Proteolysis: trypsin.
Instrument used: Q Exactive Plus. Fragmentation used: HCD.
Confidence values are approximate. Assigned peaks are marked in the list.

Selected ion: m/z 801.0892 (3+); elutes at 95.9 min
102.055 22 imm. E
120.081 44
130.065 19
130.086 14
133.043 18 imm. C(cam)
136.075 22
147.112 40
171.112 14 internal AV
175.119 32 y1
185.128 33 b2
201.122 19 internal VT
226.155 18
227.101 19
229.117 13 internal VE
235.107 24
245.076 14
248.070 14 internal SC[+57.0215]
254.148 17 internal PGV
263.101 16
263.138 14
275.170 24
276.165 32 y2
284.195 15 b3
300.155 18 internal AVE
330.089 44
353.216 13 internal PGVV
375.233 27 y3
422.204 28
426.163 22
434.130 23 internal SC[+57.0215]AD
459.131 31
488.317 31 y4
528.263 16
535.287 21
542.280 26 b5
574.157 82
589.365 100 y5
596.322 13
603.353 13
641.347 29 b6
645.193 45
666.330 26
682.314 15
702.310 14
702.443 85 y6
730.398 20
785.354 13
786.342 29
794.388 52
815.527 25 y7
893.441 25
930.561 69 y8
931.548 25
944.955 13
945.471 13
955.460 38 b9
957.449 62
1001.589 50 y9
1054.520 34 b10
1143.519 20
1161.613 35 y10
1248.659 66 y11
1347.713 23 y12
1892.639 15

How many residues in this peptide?
22 residues in total.

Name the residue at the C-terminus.
R, arginine.

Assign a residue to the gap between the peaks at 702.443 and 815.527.
For a gap of 113.084, the match is leucine or isoleucine (L/I), with residue mass 113.084.

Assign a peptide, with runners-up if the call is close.
LAVEEVC[+57.0215]PGVVSC[+57.0215]ADLITLVTR, secure

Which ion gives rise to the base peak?
The ion y5 gives the peak at m/z 589.365; it corresponds to the last 5 residues (TLVTR), charge 1+.

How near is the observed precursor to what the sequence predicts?
Against the calculated m/z of 801.0870, the error is +2.7 ppm.